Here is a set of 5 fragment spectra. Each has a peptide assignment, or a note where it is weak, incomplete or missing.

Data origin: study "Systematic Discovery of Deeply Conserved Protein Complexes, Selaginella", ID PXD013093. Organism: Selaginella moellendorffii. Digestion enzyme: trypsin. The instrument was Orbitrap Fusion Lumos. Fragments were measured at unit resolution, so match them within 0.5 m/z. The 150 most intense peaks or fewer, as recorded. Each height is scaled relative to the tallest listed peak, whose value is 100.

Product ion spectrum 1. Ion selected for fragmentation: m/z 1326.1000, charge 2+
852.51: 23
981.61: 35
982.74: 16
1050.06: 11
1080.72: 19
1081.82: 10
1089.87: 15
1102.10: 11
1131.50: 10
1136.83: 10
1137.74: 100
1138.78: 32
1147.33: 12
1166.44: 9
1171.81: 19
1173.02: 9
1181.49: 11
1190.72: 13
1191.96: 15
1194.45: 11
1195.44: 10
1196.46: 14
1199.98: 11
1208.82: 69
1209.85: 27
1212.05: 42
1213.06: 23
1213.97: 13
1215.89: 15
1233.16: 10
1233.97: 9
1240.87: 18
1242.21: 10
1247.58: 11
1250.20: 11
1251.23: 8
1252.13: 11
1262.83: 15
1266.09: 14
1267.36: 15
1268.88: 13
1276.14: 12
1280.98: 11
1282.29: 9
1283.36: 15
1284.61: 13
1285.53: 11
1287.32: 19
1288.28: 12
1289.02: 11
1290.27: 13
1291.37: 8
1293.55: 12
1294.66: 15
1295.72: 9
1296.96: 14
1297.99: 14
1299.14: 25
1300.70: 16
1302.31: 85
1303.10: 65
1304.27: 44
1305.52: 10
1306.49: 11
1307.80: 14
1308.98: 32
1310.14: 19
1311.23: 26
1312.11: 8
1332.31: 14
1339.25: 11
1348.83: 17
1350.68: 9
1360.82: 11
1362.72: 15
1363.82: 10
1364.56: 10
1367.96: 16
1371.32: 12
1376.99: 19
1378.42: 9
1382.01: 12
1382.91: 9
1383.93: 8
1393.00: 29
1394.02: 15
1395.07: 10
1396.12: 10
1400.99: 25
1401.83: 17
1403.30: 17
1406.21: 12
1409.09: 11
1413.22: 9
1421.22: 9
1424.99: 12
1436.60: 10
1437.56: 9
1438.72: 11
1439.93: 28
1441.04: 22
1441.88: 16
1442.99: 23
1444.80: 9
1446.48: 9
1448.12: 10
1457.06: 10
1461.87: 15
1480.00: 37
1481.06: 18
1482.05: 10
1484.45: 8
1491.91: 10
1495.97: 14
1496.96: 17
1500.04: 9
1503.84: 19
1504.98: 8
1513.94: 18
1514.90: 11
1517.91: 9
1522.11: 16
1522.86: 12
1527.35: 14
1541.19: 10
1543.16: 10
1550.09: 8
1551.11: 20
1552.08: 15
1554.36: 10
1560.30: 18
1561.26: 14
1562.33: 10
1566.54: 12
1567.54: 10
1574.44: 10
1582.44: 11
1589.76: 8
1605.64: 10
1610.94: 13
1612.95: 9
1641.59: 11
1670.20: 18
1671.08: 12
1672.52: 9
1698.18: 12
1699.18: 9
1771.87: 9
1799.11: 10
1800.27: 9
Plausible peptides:
1) FLSEFEAEM(+15.99)ASALAGVEAEMESGTK via the M+1 peak [0.55]
Annotation: 852.51 -> y(8); 981.61 -> y(9); 982.74 -> y(9)+i; 1080.72 -> y(10); 1081.82 -> y(10)+i; 1137.74 -> y(11); 1138.78 -> y(11)+i; 1171.81 -> b(10); 1208.82 -> y(12); 1209.85 -> y(12)+i; 1240.87 -> b(11)-18; 1393.00 -> y(14); 1394.02 -> y(14)+i; 1442.99 -> b(13); 1480.00 -> y(15); 1481.06 -> y(15)+i; 1495.97 -> b(14)-18; 1513.94 -> b(14); 1514.90 -> b(14)+i; 1551.11 -> y(16); 1552.08 -> y(16)+i; 1698.18 -> y(17); 1699.18 -> y(17)+i; 1799.11 -> b(17); 1800.27 -> b(17)+i

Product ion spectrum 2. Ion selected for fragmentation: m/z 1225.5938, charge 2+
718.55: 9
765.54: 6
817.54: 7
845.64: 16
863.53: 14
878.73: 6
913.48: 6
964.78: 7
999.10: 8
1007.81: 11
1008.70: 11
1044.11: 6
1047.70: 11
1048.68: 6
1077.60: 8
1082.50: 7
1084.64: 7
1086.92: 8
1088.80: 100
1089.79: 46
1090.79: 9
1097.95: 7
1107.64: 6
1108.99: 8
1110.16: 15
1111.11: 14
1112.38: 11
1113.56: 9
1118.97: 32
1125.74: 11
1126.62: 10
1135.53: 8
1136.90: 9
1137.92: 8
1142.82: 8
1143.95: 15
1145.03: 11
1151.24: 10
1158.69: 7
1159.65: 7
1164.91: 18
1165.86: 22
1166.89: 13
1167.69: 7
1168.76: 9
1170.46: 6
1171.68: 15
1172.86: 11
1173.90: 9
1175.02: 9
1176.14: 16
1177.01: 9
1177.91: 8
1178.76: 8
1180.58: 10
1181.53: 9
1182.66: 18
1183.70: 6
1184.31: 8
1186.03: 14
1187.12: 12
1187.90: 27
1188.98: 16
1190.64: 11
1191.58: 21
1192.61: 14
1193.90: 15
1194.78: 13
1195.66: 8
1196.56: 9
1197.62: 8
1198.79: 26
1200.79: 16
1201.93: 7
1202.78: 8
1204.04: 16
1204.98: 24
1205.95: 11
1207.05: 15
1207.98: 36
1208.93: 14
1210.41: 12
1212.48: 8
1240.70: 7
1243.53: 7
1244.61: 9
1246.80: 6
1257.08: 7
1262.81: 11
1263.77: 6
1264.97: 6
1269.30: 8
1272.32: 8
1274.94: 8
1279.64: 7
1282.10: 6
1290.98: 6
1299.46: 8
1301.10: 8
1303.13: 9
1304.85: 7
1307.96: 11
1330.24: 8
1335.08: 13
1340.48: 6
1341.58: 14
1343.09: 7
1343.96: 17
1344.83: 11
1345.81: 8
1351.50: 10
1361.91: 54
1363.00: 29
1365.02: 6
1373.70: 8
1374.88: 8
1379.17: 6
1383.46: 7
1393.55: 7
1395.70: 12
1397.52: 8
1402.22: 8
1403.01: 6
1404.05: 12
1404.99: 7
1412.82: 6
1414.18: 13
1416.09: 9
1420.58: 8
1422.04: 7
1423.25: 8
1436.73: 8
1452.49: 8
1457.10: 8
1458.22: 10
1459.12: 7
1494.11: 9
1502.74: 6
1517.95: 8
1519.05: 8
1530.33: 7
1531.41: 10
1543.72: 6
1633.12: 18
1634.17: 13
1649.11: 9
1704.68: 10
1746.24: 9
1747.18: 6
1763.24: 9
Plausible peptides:
1) FQEAEVLDDSQVPIIDFSGDPK via the M+1 peak [0.50]
Annotation: 765.54 -> y(7); 817.54 -> b(7); 878.73 -> y(8); 1047.70 -> b(9); 1048.68 -> b(9)+i; 1088.80 -> y(10); 1089.79 -> y(10)+i; 1187.90 -> y(11); 1188.98 -> y(11)+i; 1262.81 -> b(11); 1263.77 -> b(11)+i; 1361.91 -> b(12); 1363.00 -> b(12)+i; 1517.95 -> y(14); 1519.05 -> y(14)+i; 1633.12 -> y(15); 1634.17 -> y(15)+i; 1746.24 -> y(16); 1747.18 -> y(16)+i

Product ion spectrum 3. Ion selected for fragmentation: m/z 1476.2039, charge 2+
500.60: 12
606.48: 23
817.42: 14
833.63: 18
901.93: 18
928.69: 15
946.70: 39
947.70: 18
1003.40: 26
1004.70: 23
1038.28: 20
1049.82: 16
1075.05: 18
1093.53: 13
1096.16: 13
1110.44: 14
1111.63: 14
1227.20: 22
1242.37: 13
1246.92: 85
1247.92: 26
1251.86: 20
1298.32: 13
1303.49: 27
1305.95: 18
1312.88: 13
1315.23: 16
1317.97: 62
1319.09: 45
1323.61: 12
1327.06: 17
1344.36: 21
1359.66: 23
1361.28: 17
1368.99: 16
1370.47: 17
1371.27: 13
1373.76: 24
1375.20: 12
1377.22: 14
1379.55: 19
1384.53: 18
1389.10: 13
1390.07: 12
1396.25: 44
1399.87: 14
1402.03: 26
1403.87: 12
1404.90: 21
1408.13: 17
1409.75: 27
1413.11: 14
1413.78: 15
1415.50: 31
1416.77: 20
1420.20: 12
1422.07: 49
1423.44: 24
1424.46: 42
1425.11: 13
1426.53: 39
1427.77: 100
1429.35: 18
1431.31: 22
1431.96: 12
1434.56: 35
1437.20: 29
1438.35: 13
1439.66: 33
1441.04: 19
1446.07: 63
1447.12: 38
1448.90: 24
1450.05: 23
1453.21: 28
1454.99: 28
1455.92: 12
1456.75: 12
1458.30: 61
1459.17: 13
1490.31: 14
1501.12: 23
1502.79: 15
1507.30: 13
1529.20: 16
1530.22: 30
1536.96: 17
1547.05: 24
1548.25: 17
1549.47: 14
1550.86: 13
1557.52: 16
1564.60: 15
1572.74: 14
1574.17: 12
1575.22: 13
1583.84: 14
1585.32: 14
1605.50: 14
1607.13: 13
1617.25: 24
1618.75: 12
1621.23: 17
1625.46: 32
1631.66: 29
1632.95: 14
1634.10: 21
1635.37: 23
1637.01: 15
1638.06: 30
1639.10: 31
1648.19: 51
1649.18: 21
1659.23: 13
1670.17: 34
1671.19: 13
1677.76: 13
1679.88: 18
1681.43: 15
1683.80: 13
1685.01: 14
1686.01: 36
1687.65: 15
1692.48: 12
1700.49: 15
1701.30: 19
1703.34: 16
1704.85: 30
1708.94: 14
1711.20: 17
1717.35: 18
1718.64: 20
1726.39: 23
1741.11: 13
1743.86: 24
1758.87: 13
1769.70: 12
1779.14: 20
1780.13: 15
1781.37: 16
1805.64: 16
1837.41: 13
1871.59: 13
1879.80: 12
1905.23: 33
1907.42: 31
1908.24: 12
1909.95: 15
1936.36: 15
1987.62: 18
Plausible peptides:
1) AAEEVIFGEPEMTTGAAGDLQQVTQMAR via the M+1 peak [0.80]
Annotation: 500.60 -> b(5); 606.48 -> y(5); 833.63 -> y(7); 928.69 -> b(9)-18; 946.70 -> b(9); 947.70 -> b(9)+i; 1003.40 -> y(19)^2; 1246.92 -> y(11); 1247.92 -> y(11)+i; 1317.97 -> y(12); 1319.09 -> y(12)+i; 1389.10 -> y(13); 1390.07 -> y(13)+i; 1404.90 -> b(13); 1446.07 -> y(14); 1447.12 -> y(14)+i; 1547.05 -> y(15); 1634.10 -> b(16); 1648.19 -> y(16); 1649.18 -> y(16)+i; 1704.85 -> b(17); 1779.14 -> y(17); 1780.13 -> y(17)+i

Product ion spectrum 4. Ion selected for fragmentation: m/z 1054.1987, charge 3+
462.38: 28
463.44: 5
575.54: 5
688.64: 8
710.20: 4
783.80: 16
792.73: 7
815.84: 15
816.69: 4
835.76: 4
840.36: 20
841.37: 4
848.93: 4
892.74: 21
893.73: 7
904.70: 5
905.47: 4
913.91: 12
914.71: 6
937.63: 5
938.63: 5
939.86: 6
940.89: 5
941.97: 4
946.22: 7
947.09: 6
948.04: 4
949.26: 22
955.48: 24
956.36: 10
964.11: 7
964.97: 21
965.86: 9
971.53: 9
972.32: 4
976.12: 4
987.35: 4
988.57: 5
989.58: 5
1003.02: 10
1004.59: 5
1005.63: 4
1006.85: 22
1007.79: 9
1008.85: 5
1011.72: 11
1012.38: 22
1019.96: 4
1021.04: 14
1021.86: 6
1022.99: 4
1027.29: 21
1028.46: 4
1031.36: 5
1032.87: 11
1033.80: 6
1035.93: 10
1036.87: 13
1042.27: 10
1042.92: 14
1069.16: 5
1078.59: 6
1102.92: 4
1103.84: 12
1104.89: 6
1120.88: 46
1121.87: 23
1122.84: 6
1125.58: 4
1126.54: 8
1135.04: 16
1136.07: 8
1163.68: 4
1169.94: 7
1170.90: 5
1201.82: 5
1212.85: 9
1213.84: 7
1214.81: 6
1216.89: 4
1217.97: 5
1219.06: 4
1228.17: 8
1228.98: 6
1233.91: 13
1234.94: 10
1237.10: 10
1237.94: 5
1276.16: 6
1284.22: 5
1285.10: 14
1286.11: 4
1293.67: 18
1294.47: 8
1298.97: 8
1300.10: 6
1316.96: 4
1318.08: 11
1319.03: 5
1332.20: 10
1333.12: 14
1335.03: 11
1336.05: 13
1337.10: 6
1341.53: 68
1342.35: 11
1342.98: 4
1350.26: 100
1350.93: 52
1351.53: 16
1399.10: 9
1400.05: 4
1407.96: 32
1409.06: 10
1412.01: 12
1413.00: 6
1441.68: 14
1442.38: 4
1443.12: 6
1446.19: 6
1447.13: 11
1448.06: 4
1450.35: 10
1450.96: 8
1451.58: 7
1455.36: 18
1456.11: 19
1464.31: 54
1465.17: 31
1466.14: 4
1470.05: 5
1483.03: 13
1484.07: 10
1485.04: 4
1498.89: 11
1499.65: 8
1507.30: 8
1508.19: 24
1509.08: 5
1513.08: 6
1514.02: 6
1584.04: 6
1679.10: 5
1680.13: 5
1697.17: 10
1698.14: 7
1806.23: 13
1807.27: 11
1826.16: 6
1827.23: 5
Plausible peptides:
1) FADVIEEHLDELATLETLNN(+0.98)GM(+15.99)LIDLSK [0.40]
2) FADVIEEHLDELATLETLN(+0.98)NGM(+15.99)LIDLSK [0.10]
Annotation, assuming the first: 462.38 -> y(4); 463.44 -> y(4)+i; 575.54 -> y(5); 688.64 -> y(6); 783.80 -> b(14)-18^2; 792.73 -> b(14)^2; 835.76 -> y(7); 840.36 -> y(15)^2 or b(15)-18^2; 892.74 -> y(8); 893.73 -> y(8)+i; 913.91 -> b(16)^2; 1011.72 -> b(18)-18^2; 1103.84 -> y(10)-18; 1104.89 -> y(10)-18+i; 1216.89 -> y(11)-18; 1336.05 -> y(12); 1337.10 -> y(12)+i; 1341.53 -> b(24)-18^2; 1350.26 -> b(24)^2; 1399.10 -> b(25)-18^2; 1407.96 -> b(25)^2; 1412.01 -> b(12); 1413.00 -> b(12)+i; 1464.31 -> b(26)^2; 1483.03 -> b(13); 1484.07 -> b(13)+i; 1508.19 -> b(27)^2; 1584.04 -> b(14); 1697.17 -> b(15); 1698.14 -> b(15)+i; 1826.16 -> b(16); 1827.23 -> b(16)+i

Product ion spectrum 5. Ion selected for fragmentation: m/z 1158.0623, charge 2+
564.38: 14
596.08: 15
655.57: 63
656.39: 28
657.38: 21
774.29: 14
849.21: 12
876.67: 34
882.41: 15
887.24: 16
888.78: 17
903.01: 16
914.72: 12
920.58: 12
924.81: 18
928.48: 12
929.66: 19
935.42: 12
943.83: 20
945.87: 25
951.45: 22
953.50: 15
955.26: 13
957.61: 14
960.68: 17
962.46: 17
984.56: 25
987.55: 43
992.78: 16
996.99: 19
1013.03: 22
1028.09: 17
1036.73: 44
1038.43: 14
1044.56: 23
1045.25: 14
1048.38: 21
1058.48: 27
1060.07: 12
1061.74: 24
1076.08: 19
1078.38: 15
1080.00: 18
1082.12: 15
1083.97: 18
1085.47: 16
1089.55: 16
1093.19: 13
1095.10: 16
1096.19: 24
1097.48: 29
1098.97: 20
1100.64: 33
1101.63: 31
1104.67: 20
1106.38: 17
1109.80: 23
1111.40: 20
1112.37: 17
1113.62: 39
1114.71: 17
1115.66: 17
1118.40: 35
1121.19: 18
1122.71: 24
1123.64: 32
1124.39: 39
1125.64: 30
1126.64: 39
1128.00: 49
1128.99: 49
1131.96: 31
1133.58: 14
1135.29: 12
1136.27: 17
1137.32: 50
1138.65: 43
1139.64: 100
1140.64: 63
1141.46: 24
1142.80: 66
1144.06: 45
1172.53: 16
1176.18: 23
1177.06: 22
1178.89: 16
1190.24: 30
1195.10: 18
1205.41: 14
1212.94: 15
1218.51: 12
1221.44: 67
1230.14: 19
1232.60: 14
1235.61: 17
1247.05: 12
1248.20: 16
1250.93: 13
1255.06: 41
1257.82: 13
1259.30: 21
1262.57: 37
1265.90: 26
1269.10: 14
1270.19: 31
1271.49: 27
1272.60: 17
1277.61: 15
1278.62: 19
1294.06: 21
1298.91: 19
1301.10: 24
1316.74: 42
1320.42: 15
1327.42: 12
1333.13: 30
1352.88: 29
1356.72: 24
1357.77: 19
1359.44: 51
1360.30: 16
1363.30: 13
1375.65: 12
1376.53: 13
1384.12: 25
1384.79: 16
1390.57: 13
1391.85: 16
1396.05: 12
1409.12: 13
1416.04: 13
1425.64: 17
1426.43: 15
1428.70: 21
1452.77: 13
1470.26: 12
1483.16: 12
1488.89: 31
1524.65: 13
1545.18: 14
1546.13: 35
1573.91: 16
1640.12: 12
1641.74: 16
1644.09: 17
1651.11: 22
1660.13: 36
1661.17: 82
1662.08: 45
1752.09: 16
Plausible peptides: unknown